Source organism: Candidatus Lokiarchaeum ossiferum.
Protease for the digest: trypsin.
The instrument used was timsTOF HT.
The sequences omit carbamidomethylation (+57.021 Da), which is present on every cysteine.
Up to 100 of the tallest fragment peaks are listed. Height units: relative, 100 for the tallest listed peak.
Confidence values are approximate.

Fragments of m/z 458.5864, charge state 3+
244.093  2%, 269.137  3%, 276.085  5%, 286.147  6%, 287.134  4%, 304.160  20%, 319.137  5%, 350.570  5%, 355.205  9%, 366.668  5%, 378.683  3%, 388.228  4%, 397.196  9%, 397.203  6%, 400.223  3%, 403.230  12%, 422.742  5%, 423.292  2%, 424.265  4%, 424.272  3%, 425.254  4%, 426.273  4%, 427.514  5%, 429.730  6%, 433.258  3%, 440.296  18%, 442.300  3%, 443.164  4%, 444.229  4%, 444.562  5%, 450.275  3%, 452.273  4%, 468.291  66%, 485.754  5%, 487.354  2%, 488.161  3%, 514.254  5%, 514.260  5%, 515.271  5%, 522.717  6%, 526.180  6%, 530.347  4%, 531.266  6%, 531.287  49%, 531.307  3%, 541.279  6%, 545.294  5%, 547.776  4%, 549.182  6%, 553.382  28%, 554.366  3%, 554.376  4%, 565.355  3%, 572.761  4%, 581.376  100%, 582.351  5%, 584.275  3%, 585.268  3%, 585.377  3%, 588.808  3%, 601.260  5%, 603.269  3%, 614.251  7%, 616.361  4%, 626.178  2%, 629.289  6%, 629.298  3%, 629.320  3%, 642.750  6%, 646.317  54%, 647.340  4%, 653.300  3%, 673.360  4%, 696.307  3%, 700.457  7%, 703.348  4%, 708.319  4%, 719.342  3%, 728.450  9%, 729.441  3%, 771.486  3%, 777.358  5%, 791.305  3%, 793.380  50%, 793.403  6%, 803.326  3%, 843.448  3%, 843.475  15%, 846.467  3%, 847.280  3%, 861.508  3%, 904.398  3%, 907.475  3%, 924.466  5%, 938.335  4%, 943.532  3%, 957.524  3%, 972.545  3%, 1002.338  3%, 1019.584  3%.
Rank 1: RPTLIFDQVER
Match probability: 0.99
Formula: C61H100N18O18; Calculated monoisotopic mass: 1372.7463 Da; Precursor error: -6.5 ppm; Share of listed intensity explained: 60%; Measured neutral mass: 1372.737 Da
Peak annotations:
- internal DQ, 244.093
- y_2-H2O, 286.147
- y_2-NH3, 287.134
- y_2, 304.160
- b_3, 355.205
- y_6++, 397.196
- y_3, 403.230
- a_4, 440.296
- b_4-H2O, 450.275
- b_4, 468.291
- y_4-NH3, 514.260
- y_4, 531.287
- a_5, 553.382
- b_5, 581.376
- y_5-NH3, 629.289
- y_5, 646.317
- b_6, 728.450
- y_6, 793.380
- b_7, 843.475